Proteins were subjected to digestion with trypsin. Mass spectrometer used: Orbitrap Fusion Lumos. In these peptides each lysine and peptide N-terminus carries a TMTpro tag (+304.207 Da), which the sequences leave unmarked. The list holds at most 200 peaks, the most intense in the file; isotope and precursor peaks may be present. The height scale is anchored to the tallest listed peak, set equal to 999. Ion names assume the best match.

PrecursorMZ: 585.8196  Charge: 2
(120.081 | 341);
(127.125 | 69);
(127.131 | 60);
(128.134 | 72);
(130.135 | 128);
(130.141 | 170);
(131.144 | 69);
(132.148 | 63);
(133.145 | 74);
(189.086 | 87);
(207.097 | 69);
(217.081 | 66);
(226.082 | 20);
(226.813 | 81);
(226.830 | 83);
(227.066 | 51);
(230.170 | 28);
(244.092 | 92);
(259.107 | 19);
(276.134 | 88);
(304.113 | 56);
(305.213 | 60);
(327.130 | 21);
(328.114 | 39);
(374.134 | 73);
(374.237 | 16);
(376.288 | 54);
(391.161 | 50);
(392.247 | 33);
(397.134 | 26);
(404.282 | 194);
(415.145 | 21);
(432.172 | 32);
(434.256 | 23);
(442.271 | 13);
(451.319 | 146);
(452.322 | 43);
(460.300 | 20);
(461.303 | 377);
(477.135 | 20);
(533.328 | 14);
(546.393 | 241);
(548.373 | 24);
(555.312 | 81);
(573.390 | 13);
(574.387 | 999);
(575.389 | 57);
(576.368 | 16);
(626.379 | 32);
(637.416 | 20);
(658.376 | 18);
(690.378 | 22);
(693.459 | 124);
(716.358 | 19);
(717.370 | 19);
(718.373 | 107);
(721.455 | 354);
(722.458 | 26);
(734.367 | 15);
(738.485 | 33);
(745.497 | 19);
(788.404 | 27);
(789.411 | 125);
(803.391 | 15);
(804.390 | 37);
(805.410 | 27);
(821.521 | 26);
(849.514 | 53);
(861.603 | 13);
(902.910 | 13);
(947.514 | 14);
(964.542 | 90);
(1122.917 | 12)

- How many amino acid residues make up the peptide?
  8 amino acid residues.

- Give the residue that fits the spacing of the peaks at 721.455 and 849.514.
  That is a gap of 128.059, so it matches glutamine (Q) (residue mass 128.059).

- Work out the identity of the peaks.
  imm(F) (120.081), reporter (127.125), reporter (127.131), reporter (128.134), reporter (130.135), reporter (130.141), reporter (131.144), reporter (132.148), reporter (133.145), y2-H2O (189.086), y2 (207.097), internal DT (217.081), internal QD (244.092), internal FQ (276.134), y3-H2O (304.113), intact tag (305.213), a1 (376.288), internal FQD (391.161), b1 (404.282), y4-H2O (432.172), b2 (461.303), a3 (546.393), b3 (574.387), b3 iso1 (575.389), a4 (693.459), b4 (721.455), b4 iso1 (722.458), a5 (821.521), b5 (849.514), b6-NH3 (947.514), b6 (964.542)

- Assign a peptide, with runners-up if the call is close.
  VGLFQDTS (prob. 0.98)

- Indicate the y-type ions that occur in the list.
  y2.

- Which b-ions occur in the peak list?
  b1, b2, b3, b4, b5 and b6.